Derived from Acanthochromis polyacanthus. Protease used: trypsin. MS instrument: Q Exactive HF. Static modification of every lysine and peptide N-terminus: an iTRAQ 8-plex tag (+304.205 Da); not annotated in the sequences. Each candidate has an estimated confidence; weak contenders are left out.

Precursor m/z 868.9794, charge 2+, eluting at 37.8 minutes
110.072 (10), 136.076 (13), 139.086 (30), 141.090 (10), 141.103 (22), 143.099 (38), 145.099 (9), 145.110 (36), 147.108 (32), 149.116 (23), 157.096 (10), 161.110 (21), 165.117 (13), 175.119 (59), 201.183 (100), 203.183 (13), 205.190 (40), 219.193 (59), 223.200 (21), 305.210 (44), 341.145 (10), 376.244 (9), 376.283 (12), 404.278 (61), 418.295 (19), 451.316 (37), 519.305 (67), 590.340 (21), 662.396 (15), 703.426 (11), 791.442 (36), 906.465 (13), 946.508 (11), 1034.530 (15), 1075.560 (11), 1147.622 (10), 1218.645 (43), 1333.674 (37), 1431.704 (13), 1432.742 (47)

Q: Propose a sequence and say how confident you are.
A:
  VDALQDEINFLR: secure, 99%

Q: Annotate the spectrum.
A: 175.12 y1, 305.21 tag ion, 376.28 a1, 404.28 b1, 519.31 b2, 590.34 b3, 662.40 y5, 703.43 b4, 791.44 y6, 906.47 y7, 946.51 b6, 1034.53 y8, 1075.56 b7, 1147.62 y9, 1218.65 y10, 1333.67 y11, 1432.74 b10-NH3

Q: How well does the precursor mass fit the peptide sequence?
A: Taking 868.9779 as the calculated m/z, the error equals +1.8 ppm.

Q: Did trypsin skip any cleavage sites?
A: Zero.